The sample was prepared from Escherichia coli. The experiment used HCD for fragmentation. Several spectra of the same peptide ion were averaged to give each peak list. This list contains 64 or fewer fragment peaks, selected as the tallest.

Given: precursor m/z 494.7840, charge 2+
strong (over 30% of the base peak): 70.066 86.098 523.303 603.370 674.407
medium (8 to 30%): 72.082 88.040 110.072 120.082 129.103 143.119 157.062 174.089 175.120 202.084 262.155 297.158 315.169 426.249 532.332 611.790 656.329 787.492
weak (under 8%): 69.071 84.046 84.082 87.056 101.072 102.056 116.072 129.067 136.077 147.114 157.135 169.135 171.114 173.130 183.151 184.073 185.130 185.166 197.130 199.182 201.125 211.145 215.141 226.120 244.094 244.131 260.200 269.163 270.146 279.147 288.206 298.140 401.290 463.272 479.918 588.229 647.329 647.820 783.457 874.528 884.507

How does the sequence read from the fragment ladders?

Precursor m/z = 494.7840, charge = 2+, neutral mass = 987.553 Da.

Reading from the C-terminal end, the y series starts at water plus a proton (19.018):
y1 175.120: +156.102 = R
y2 288.206: +113.086 = L/I
y3 401.290: +113.084 = L/I
y4 532.332: +131.042 = M
y5 603.370: +71.038 = A
y6 674.407: +71.037 = A
y7 787.492: +113.085 = L/I
y8 874.528: +87.036 = S
End of the y ladder to MH+: 114.03 = N

b series, read from the N-terminus, starting from a proton (1.007):
b2 202.084: +201.077 = maybe N + S; order not shown
b3 315.169: +113.085 = L/I

We match the spectrum to NSLAAMLIR, calculated mass 987.554 Da. The steps do not tell L from I, so the letters chosen there are not shown by the ladders.

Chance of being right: 99%
Ions assigned: 175.120 -> y1 | 288.206 -> y2 | 401.290 -> y3 | 532.332 -> y4 | 603.370 -> y5 | 674.407 -> y6 | 787.492 -> y7 | 874.528 -> y8 | 202.084 -> b2 | 315.169 -> b3 | 184.073 -> b2-H2O | 297.158 -> b3-H2O | 298.140 -> b3-NH3 | 87.056 -> a1 | 174.089 -> a2 | 157.135 -> internal LA-CO | 173.130 -> internal SL-CO | 185.130 -> internal LA | 201.125 -> internal SL | 86.098 -> Imm-L/I